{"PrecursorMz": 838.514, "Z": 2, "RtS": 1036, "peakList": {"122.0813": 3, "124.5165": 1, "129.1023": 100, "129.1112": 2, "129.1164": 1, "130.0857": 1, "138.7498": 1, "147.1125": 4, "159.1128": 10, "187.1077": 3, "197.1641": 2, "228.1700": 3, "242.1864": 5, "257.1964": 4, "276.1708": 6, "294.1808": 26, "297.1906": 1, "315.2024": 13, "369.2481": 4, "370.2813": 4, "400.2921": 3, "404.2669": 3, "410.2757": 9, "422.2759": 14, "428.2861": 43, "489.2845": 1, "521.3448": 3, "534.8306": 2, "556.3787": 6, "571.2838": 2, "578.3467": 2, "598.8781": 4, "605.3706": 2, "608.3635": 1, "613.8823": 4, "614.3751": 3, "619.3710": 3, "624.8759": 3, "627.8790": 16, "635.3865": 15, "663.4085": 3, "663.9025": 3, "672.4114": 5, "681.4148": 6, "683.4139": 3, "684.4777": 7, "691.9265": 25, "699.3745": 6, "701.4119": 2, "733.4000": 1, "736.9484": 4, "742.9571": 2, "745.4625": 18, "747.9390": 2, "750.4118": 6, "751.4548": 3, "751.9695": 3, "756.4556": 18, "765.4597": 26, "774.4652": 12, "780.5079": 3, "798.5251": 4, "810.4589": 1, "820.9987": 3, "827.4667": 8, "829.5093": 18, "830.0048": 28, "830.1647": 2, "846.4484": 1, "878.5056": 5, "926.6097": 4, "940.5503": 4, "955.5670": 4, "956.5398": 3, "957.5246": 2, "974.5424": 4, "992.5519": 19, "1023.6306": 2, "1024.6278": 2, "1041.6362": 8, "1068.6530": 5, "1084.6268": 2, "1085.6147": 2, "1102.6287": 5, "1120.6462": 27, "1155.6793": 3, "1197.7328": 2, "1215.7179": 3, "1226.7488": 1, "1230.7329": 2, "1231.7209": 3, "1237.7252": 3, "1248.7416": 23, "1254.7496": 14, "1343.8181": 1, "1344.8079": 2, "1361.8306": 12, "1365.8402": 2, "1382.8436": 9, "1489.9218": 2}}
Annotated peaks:
m/z 147.1125: y1 +K
m/z 294.1808: y2 +F
m/z 422.2759: y3 +K
m/z 521.3448: y4 +V
m/z 635.3865: y5 +N
m/z 750.4118: y6 +D
m/z 878.5056: y7 +K
m/z 992.5519: y8 +N
m/z 1120.6462: y9 +K
m/z 1248.7416: y10 +K
m/z 624.8759: y10++
m/z 1361.8306: y11 +I
m/z 681.4148: y11++
m/z 1489.9218: y12 +K
m/z 745.4625: y12++
m/z 187.1077: b2 +SV
m/z 315.2024: b3 +K
m/z 428.2861: b4 +I
m/z 556.3787: b5 +K
m/z 684.4777: b6 +K
m/z 798.5251: b7 +N
m/z 926.6097: b8 +K
m/z 1041.6362: b9 +D
m/z 1155.6793: b10 +N
m/z 578.3467: b10++
m/z 1254.7496: b11 +V
m/z 627.8790: b11++
m/z 1382.8436: b12 +K
m/z 691.9265: b12++
m/z 765.4597: b13++ +F
m/z 129.1023: y1-H2O
m/z 130.0857: y1-NH3
m/z 276.1708: y2-H2O
m/z 404.2669: y3-H2O
m/z 974.5424: y8-H2O
m/z 1102.6287: y9-H2O
m/z 1230.7329: y10-H2O
m/z 1231.7209: y10-NH3
m/z 1343.8181: y11-H2O
m/z 1344.8079: y11-NH3
m/z 672.4114: y11-H2O++
m/z 736.9484: y12-NH3++
m/z 297.1906: b3-H2O
m/z 410.2757: b4-H2O
m/z 780.5079: b7-H2O
m/z 1023.6306: b9-H2O
m/z 1237.7252: b11-NH3
m/z 619.3710: b11-NH3++
m/z 683.4139: b12-NH3++
m/z 756.4556: b13-H2O++
m/z 159.1128: a2
m/z 400.2921: a4
m/z 1226.7488: a11
m/z 829.5093: p-H2O++
m/z 830.0048: p-NH3++
m/z 228.1700: internal-VK
m/z 242.1864: internal-KI
m/z 257.1964: internal-KK
m/z 370.2813: internal-KIK
m/z 489.2845: internal-NVKF
m/z 1024.6278: b9-H2O isotope
Proposed peptide: SVKIKKNKDNVKFK (99%)
PTMs: none | Calculated mass: 1675.0145 Da | Bond coverage: 12 of 13 | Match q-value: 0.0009 | From protein: Large ribosomal subunit protein eL38 (RPL38, P63173) | Residues: 22-35 | Taxon: Homo sapiens | Precursor neutral mass: 1675.013 Da | Order not shown by the fragments: S1-V2

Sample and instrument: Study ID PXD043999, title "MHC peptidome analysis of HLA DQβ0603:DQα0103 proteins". Sample organism: Homo sapiens. The sample: material: EBV-transformed B cell line, HLA-DQ peptidome. The experiment did not involve protease digestion of the sample. Measured on Q Exactive (HCD).